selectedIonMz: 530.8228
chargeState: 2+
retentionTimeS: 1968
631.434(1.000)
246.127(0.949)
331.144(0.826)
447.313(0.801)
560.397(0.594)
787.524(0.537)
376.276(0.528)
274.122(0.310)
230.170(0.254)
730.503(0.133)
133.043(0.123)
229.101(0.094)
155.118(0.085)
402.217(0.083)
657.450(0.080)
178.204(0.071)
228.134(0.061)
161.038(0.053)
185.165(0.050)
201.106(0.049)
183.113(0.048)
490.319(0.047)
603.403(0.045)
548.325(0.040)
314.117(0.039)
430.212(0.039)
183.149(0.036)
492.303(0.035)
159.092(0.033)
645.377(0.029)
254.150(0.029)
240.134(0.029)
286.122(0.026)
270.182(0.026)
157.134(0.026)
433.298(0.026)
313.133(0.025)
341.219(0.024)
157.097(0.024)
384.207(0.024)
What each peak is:
mz,ion
631.434,y4
246.127,a2
331.144,b3
447.313,y2
560.397,y3
787.524,y6
376.276,y1
274.122,b2
230.170,intact tag
730.503,y5
133.043,a1
402.217,a4
228.134,int. GVA
430.212,b4
270.182,int. LGV
313.133,b3-H2O
341.219,int. LGVA
157.097,int. GV
Candidates: {"C(+57.02)LGVALAK(+229.16)": "very high, 99%"}
Explained intensity: 86% | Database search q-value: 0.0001 | From protein: Enoyl-CoA hydratase domain-containing protein 2, mitochondrial (Echdc2, Q3TLP5) | Species: Mus musculus | Observed mass: 1059.631 Da

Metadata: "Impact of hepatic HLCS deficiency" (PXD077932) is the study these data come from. The specimen is from Mus musculus. The sample: run type: fraction series; material: liver; genotype: Hlcs floxed; time: 24 h fasted; tmt mix: eGFP-injected control and iCre-injected Hlcs liver knockout; fraction: 2. Proteolytic enzyme: trypsin. MS instrument: Orbitrap Fusion Lumos | fragmentation: HCD.